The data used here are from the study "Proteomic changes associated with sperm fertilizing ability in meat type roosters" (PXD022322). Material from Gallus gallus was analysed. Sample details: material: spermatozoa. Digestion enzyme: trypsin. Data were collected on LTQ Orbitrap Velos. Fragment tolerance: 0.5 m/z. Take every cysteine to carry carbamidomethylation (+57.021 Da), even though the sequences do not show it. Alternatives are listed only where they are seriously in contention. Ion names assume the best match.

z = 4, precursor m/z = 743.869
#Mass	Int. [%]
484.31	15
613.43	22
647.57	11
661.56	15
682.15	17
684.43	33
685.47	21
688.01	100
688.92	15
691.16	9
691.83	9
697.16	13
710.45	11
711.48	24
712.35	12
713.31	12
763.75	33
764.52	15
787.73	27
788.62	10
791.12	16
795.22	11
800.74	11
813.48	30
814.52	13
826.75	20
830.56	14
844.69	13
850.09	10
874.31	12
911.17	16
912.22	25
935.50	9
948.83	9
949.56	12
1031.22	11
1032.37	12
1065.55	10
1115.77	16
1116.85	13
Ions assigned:
484.31	y4
684.43	y6 +AE
813.48	y7 +E
791.12	y14 2+
826.75	y15 2+ +A
1115.77	y21 2+
844.69	b8
661.56	b13 2+
697.16	b14 2+ +A
1031.22	b20 2+
763.75	b22 3+ +VE
613.43	y5 or b6-NH3
688.01	b20 3+ or b14-H2O 2+
814.52	y7 13C
Plausible peptides:
- KLLAM(+15.99)GITGPEGHALSHSEDVEAEATHR	0.98
Formula: C125H202N38O44S
Calculated mass: 2971.4458 Da
Bonds covered: 8 of 27
From protein: Dihydropyrimidinase (DPYS, A0A8V0YK52)
Species: Gallus gallus
Stretches of unproven order: K1-I7, G9-H13, L15-D20, A23-E24, A25-R28